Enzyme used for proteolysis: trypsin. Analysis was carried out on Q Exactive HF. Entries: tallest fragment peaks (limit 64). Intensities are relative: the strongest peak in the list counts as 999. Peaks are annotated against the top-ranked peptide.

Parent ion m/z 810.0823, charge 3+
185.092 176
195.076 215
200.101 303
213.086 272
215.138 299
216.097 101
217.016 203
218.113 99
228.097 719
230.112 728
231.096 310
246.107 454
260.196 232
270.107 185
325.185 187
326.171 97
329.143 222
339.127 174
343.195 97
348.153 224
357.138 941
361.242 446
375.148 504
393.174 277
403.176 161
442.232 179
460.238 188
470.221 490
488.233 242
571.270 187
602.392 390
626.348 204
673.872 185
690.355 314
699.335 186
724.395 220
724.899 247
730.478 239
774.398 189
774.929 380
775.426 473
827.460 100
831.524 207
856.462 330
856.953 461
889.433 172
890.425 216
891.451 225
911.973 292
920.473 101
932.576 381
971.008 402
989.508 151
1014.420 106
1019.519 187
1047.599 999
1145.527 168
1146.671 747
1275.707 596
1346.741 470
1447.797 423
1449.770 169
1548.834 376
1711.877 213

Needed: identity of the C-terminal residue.
K, lysine.

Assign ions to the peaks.
260.196 is y2; 361.242 is y3; 602.392 is y6; 730.478 is y7; 831.524 is y8; 932.576 is y9; 1047.599 is y10; 1146.671 is y11; 1275.707 is y12; 1346.741 is y13; 673.872 is y13^2; 1447.797 is y14; 724.395 is y14^2; 1548.834 is y15; 774.929 is y15^2; 1711.877 is y16; 856.462 is y16^2; 920.473 is y17^2; 971.008 is y18^2; 246.107 is b3; 375.148 is b4; 488.233 is b5; 911.973 is y17-NH3^2; 228.097 is b3-H2O; 357.138 is b4-H2O; 470.221 is b5-H2O; 571.270 is b6-H2O; 699.335 is b7-H2O; 218.113 is a3; 460.238 is a5; 213.086 is int TE-H2O; 215.138 is int LT; 230.112 is int TQ; 231.096 is int TE; 325.185 is int LTQ-H2O; 343.195 is int LTQ; 393.174 is int TQY; 403.176 is int TTAE; 724.899 is y14^2 isotope; 775.426 is y15^2 isotope

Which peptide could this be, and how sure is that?
SGTELTQYTTAEVDTTKGAITIK [probable, 90%]